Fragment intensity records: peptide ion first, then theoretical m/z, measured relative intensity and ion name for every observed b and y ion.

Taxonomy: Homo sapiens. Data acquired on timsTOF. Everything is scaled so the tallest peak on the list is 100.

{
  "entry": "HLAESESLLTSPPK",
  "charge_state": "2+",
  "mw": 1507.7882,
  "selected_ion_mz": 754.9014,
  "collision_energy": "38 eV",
  "moz": [244.17,251.15,322.19,341.22,428.25,451.23,529.30,538.26,642.38,667.30,842.50,867.42,980.50,1058.57,1081.55,1168.58,1187.62,1258.65,1371.74],
  "y": [100,82,83,53,68,59,39,53,60,71,50,82,61,91,42,30,43,64,59],
  "label": ["y(2)","b(2)","b(3)","y(3)","y(4)","b(4)","y(5)","b(5)","y(6)","b(6)","y(8)","b(8)","b(9)","y(10)","b(10)","b(11)","y(11)","y(12)","y(13)"]
}

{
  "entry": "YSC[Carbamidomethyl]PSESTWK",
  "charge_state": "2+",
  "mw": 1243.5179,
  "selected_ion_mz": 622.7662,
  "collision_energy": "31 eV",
  "moz": [333.19,411.13,521.27,650.31,737.35,834.40,994.43,1081.46],
  "y": [77,37,83,49,39,100,27,39],
  "label": ["y(2)","b(3)","y(4)","y(5)","y(6)","y(7)","y(8)","y(9)"]
}

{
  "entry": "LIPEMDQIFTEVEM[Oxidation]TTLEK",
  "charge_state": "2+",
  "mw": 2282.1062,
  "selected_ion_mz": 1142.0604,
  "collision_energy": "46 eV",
  "moz": [227.18,389.24,490.29,584.31,591.33,738.37,827.40,867.41,940.48,966.48,1087.55,1095.52,1188.60,1196.57,1343.64,1416.71,1692.79,1699.81],
  "y": [71,53,79,40,48,82,77,77,71,89,88,49,40,61,100,55,40,72],
  "label": ["b(2)","y(3)","y(4)","b(5)","y(5)","y(6)","b(7)","y(7)","b(8)","y(8)","b(9)","y(9)","b(10)","y(10)","y(11)","b(12)","b(14)","y(14)"]
}

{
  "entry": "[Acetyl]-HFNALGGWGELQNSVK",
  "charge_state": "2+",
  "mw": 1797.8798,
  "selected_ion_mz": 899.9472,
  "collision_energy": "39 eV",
  "moz": [441.19,447.26,512.23,625.31,682.33,688.40,874.46,925.43,1111.50,1117.56,1174.59,1224.58,1287.67,1553.71],
  "y": [45,21,30,100,27,52,59,34,78,55,34,24,44,55],
  "label": ["b(3)","y(4)","b(4)","b(5)","b(6)","y(6)","y(8)","b(8)","b(10)","y(10)","y(11)","b(11)","y(12)","b(14)"]
}

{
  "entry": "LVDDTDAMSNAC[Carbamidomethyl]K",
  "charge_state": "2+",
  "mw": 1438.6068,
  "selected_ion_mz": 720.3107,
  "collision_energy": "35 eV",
  "moz": [213.16,307.14,328.19,378.18,443.21,492.22,544.26,579.26,659.29,710.30,730.33,781.33,896.36,948.40,997.41,1112.43,1227.46,1326.53],
  "y": [57,44,85,81,75,51,73,59,62,62,29,100,92,40,31,66,44,19],
  "label": ["b(2)","y(2)","b(3)","y(3)","b(4)","y(4)","b(5)","y(5)","b(6)","y(6)","b(7)","y(7)","y(8)","b(9)","y(9)","y(10)","y(11)","y(12)"]
}

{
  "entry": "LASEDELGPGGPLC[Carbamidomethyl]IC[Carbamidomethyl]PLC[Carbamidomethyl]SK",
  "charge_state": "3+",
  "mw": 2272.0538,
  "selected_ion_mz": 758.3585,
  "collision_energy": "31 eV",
  "moz": [272.16,681.32,758.36,758.36,879.42,969.45,1001.46,1080.49],
  "y": [10,8,74,100,9,28,12,6],
  "label": ["b(3)","y(12)^2","b(7)","y(14)^2","y(16)^2","b(10)","y(18)^2","y(20)^2"]
}

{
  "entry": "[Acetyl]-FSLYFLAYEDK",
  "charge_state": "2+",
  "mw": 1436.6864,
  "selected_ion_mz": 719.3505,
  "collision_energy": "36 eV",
  "moz": [277.12,390.20,391.18,553.27,554.25,625.28,700.33,738.37,885.44,1048.50,1161.58,1248.61],
  "y": [50,61,52,100,31,36,34,38,36,34,30,32],
  "label": ["b(2)","b(3)","y(3)","b(4)","y(4)","y(5)","b(5)","y(6)","y(7)","y(8)","y(9)","y(10)"]
}

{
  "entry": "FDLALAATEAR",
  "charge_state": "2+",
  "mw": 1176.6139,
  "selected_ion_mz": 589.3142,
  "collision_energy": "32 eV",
  "moz": [246.16,263.10,376.19,447.22,476.25,547.28,560.31,618.32,631.34,731.40,802.44,803.43,915.53,1030.55],
  "y": [41,33,38,35,61,60,52,26,24,68,100,34,13,11],
  "label": ["y(2)","b(2)","b(3)","b(4)","y(4)","y(5)","b(5)","y(6)","b(6)","y(7)","y(8)","b(8)","y(9)","y(10)"]
}